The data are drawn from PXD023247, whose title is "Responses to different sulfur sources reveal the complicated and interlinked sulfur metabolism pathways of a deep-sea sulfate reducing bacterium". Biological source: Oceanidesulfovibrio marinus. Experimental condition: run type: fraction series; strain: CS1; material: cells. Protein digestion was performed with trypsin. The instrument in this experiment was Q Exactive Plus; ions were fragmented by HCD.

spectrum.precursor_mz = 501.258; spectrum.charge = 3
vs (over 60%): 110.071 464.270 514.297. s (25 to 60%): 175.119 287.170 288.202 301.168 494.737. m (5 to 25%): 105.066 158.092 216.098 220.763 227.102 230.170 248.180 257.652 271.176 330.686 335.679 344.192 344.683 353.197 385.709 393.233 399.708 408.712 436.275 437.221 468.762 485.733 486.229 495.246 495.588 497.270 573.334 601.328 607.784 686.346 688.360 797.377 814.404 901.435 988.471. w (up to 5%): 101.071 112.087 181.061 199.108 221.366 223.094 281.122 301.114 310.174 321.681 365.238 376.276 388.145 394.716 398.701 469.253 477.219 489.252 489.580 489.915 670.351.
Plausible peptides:
- (tmt)-YAHSQGDPELR: 99%
Mods: a TMT 6/10/11-plex tag on the N-terminus
Share of listed intensity explained: 79%
Bonds covered: 9 of 10
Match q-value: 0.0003
Cleavage: one end was not made by the enzyme
Order taken from the database: P8-E9
Interpreted peaks: imm Q = 101.071, imm H = 110.071, imm R-NH3 = 112.087, y1-NH3+ = 158.092, y1+ = 175.119, PE-CO internal = 199.108, SQ internal = 216.098, PE internal = 227.102, whole tag = 230.170, y4++ = 257.652, y2-NH3+ = 271.176, y2+ = 288.202, QGD internal = 301.114, b3++ = 301.168, b4-H2O++ = 335.679, b4++ = 344.683, a1+ = 365.238, SQGD internal = 388.145, b1+ = 393.233, y7-H2O++ = 398.701, b5-H2O++ = 399.708, b5++ = 408.712, a2+ = 436.275, b6++ = 437.221, b2+ = 464.270, b7-H2O++ = 485.733, b7-NH3++ = 486.229, b7++ = 494.737, y4-NH3+ = 497.270, y4+ = 514.297, a3+ = 573.334, b3+ = 601.328, b9++ = 607.784, b4-H2O+ = 670.351, y6+ = 686.346, b4+ = 688.360, y7-NH3+ = 797.377, y7+ = 814.404, y8+ = 901.435, b7+ = 988.471